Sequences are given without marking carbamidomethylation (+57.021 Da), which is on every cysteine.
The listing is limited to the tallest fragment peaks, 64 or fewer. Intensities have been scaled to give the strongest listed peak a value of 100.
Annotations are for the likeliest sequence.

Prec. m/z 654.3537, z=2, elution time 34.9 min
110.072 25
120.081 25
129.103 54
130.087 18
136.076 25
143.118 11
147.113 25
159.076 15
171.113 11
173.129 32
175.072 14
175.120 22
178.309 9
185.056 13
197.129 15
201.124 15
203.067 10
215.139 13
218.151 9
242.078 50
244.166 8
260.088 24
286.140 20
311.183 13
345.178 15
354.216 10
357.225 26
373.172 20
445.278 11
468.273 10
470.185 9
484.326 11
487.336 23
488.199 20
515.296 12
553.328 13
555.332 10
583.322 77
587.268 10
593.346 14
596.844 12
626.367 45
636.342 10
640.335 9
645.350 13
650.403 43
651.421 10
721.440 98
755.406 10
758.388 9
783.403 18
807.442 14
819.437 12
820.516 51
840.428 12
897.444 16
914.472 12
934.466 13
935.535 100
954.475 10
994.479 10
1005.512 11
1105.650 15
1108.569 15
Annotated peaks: y(1) 147.113, y(4) 487.336, y(5) 650.403, y(6) 721.440, y(7) 820.516, y(8) 935.535, y(8)++ 468.273, y(10) 1105.650, y(10)++ 553.328, y(11)++ 596.844, b(2) 203.067, b(3) 260.088, b(4) 373.172, b(5) 488.199, b(6) 587.268, y(1)-H2O 129.103, y(1)-NH3 130.087, b(2)-H2O 185.056, b(3)-H2O 242.078, b(5)-H2O 470.185, a(2) 175.072, a(4) 345.178, precursor-H2O++ 645.350, int. GL-CO 143.118, int. GL 171.113, int. GLD 286.140, immonium Y 136.076
Proposed sequence: DSGLDVAYALRK 99%
Chemical formula: C57H94N16O19 | Monoisotopic mass: 1306.6881 Da | Precursor error: +3.6 ppm | Matched intensity: 54% | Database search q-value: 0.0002

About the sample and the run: The peptides result from digestion with trypsin. Mass spectrometer: Orbitrap Fusion Lumos. Fragmentation method: HCD.